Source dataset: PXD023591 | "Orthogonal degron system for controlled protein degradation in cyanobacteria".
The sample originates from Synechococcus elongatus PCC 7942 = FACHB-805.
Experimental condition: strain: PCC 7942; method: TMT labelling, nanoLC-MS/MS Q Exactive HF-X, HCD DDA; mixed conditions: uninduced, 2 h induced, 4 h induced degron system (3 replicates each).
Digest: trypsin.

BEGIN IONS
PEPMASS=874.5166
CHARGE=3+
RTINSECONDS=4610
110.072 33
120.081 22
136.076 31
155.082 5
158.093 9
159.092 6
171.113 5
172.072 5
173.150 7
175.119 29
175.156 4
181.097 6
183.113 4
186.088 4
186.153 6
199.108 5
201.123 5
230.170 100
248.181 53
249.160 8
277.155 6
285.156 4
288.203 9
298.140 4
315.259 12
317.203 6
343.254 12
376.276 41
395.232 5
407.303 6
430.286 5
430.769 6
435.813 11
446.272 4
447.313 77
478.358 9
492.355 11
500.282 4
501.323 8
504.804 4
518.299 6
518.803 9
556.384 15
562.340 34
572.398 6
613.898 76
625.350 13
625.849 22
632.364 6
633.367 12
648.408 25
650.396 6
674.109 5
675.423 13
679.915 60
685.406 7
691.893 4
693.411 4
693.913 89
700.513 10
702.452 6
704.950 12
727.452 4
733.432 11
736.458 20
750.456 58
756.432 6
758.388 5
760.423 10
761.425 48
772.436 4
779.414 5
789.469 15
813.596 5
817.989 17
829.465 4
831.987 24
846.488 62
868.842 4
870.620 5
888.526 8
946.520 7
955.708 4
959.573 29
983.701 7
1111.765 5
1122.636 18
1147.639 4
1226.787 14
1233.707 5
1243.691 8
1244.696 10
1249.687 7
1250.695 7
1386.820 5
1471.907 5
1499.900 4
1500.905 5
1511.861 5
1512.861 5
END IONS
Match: [TMT6plex]-IK[TMT6plex]LGLQDC[Carbamidomethyl]LYLGNLDAK[TMT6plex] - 0.99
Mods: a TMT 6/10/11-plex tag on the N-terminus, a TMT 6/10/11-plex tag on K2, carbamidomethylation on C8 and a TMT 6/10/11-plex tag on K17
Chemical formula: C110[13C]12H204N25[15N]3O32S
Precursor mass error: +1.9 ppm
Bond coverage: 16 of 16
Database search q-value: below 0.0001
Residues whose order the peaks leave open: none
Explained peaks:
376.276,y1 +K[TMT6plex]
447.313,y2 +A
562.340,y3 +D
675.423,y4 +L
789.469,y5 +N
846.488,y6 +G
959.573,y7 +L
1122.636,y8 +Y
343.254,b1 +[TMT6plex]-I
700.513,b2 +K[TMT6plex]
813.596,b3 +L
407.303,b3 2+
870.620,b4 +G
435.813,b4 2+
983.701,b5 +L
492.355,b5 2+
1111.765,b6 +Q
556.384,b6 2+
1226.787,b7 +D
613.898,b7 2+
1386.820,b8 +C[Carbamidomethyl]
693.913,b8 2+
1499.900,b9 +L
750.456,b9 2+
831.987,b10 2+ +Y
888.526,b11 2+ +L
430.286,y2-NH3
772.436,y5-NH3
829.465,y6-NH3
685.406,b8-NH3 2+
315.259,a1
955.708,a5
1471.907,a9
868.842,precursor-NH3 3+
171.113,int LG
172.072,int GN
249.160,int LY-CO
277.155,int LY
285.156,int LGN
136.076,imm(Y)
230.170,intact tag
1500.905,b9 M+1
Apparently also in the isolation window: [TMT6plex]-RFQQVFVDQPTVEDTISILR [z=3] - y1 175.119, y2 288.203, y6 702.452, y8 946.520, y11 1243.691, b8 1249.687